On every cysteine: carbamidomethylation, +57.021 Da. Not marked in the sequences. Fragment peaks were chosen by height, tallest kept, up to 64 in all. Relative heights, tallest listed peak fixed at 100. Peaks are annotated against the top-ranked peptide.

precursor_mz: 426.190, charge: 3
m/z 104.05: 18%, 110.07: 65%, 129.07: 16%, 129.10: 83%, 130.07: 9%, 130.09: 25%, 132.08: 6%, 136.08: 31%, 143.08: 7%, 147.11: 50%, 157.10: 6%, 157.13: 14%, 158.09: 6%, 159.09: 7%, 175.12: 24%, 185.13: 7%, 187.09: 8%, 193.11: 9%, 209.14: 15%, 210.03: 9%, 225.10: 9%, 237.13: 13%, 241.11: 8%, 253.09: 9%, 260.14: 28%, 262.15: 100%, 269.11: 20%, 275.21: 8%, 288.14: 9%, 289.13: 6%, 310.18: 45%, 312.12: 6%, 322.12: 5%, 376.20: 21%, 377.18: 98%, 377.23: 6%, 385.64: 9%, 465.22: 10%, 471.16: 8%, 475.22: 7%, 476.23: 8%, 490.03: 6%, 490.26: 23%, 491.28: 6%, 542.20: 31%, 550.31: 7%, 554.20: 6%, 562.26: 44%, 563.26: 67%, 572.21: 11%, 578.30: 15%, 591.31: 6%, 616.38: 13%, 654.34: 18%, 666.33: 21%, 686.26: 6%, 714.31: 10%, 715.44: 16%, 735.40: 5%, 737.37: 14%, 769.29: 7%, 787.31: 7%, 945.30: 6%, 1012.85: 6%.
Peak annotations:
mz,ion
175.12,y1 +R
262.15,y2 +S
377.18,y3 +D
490.26,y4 +I
591.31,y5 +T
471.16,b4
572.21,b5 +T
686.26,b6 +N
787.31,b7 +T
158.09,y1-NH3
769.29,b7-H2O
385.64,b7-NH3²⁺
104.05,Imm-M
110.07,Imm-H
Peptide call: MSHDTNTIDSR (99%)
Explained intensity: 32% | Bond coverage: 7 of 10 | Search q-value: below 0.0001 | Organism: Staphylococcus aureus | Measured neutral mass: 1275.548 Da | Residues the ladder does not order: M1-D4

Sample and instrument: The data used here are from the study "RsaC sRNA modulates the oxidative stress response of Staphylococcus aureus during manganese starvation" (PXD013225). Source organism: Staphylococcus aureus. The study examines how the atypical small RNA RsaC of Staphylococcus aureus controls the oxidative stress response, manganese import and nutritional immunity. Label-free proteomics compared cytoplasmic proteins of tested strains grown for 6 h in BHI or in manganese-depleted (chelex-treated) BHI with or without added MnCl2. Experimental condition: material: cytoplasmic proteins; method: label-free nanoLC-MS/MS. Protease used: trypsin.